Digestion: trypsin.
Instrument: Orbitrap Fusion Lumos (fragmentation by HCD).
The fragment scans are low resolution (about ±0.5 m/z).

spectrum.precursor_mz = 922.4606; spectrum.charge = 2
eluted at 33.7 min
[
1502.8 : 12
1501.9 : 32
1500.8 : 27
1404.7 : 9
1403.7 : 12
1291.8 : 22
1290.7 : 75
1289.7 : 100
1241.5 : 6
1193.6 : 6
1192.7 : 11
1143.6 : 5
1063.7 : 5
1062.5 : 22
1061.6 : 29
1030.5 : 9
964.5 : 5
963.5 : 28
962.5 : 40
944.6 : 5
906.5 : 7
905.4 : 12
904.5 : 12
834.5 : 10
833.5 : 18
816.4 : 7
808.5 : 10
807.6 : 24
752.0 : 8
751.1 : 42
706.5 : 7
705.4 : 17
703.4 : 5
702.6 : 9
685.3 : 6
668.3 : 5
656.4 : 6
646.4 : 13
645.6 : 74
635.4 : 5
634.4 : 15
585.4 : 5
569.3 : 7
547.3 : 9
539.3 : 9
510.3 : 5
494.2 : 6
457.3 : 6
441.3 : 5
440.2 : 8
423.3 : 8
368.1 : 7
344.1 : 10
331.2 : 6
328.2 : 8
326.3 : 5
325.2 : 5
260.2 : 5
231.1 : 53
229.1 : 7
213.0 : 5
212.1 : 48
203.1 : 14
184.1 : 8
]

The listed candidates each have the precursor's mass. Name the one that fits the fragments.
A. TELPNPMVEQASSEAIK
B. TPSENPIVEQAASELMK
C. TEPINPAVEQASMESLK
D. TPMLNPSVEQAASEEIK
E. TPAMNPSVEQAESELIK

A
The number of matched b and y ions is 19 for A, 0 for B, 10 for C, 1 for D and 1 for E.

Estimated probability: 0.99
Peak assignments:
- 203.1: a2
- 231.1: b2
- 260.2: y2
- 331.2: y3
- 344.1: b3
- 423.3: b4-18
- 441.3: b4
- 547.3: y5
- 634.4: y6 or b6-18
- 645.6: y12(2+)
- 702.6: y13(2+)
- 705.4: y7
- 706.5: y7+i
- 751.1: y14(2+)
- 807.6: y15(2+)
- 816.4: y8-17
- 833.5: y8
- 834.5: y8+i
- 944.6: y9-18
- 962.5: y9
- 963.5: y9+i
- 1061.6: y10
- 1062.5: y10+i
- 1192.7: y11 or b11-18
- 1289.7: y12
- 1290.7: y12+i
- 1403.7: y13
- 1404.7: y13+i
- 1500.8: y14